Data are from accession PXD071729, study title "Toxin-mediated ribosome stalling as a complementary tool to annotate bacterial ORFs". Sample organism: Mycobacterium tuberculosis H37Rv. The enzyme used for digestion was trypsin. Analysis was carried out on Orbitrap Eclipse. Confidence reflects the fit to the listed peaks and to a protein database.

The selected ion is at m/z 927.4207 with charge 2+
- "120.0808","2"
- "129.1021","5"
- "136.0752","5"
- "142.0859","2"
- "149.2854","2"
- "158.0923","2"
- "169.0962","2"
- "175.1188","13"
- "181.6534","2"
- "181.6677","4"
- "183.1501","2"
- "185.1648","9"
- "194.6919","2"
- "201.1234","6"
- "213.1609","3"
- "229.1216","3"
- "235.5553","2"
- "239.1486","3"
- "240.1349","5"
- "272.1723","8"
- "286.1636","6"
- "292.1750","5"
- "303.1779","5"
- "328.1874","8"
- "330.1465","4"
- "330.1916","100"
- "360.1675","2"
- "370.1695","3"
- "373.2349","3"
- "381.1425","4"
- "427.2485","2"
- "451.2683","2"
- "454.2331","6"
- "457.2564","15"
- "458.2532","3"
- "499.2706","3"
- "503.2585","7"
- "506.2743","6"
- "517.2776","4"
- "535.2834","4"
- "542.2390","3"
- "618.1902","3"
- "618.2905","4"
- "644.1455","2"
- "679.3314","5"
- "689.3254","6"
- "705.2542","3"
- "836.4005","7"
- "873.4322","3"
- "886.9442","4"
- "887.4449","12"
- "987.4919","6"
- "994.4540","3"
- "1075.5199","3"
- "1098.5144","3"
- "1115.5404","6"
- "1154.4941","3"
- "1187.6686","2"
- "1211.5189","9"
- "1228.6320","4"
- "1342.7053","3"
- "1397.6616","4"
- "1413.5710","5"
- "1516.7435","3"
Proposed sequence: VLDLSDGC[Carbamidomethyl]SAGGTDMVTR
Assignment confidence: 0.99
Runners-up: -
Modifications: carbamidomethylation on C8
Monoisotopic mass: 1852.8295 Da
Error: -1.4 ppm
Explained intensity: 18%
Source protein: CoA transferase (DSJ38_07685, A0AB73YIY3)
Protein positions: 13-30
Protein's organism: Mycobacterium tuberculosis
Measured neutral mass: 1852.827 Da
Residues whose order the peaks leave open: V1-L2, S5-D6, S9-A10, G11-D14, M15-T17
Annotation: 175.1188 = y1, 1211.5189 = y12, 185.1648 = a2, 328.1874 = b3, 836.4005 = y8, 506.2743 = y4, 1413.5710 = y14, 213.1609 = b2, 1154.4941 = y11, 994.4540 = y10, 158.0923 = y1-NH3